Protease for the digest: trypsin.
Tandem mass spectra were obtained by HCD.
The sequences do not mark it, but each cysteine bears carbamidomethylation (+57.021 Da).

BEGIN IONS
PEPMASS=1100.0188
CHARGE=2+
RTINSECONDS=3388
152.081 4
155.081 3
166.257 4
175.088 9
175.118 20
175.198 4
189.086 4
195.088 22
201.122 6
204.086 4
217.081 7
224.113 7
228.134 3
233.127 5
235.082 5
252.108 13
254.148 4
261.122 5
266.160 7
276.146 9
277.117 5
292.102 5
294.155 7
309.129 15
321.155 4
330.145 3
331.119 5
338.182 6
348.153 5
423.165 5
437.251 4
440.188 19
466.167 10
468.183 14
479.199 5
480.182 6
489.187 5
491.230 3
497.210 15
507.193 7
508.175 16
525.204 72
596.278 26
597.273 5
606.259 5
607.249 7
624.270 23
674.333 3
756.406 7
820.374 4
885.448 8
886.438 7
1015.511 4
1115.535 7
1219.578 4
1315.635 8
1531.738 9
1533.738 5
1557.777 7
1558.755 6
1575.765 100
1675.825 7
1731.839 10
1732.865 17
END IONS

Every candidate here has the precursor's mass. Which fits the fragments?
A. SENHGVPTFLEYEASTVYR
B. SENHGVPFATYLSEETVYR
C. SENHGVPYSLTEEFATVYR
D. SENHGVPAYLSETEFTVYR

Answer: C

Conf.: 0.99
Ions assigned: 1575.77 -> y13 | 525.20 -> b5 | 596.28 -> a6 | 624.27 -> b6 | 195.09 -> internal HG | 175.12 -> y1 | 440.19 -> a4 | 508.18 -> b5-NH3 | 309.13 -> internal NHG | 497.21 -> a5 | 468.18 -> b4 | 252.11 -> internal NH | 1731.84 -> y15 | 1315.64 -> y11 | 885.45 -> y7 | 756.41 -> y6 | 217.08 -> b2 | 224.11 -> internal NH-CO | 1557.78 -> y13-H2O | 1115.54 -> y9 | 607.25 -> b6-NH3 | 294.16 -> internal HGV | 507.19 -> b5-H2O | 1558.76 -> y13-NH3 | 201.12 -> internal SL | 338.18 -> y2 | 277.12 -> internal EF | 606.26 -> b6-H2O | 233.13 -> internal PY-CO | 348.15 -> internal PYS | 261.12 -> internal PY | 331.12 -> b3 | 437.25 -> y3 | 321.16 -> y2-NH3 | 189.09 -> a2 | 254.15 -> internal GVP | 330.15 -> internal PYS-H2O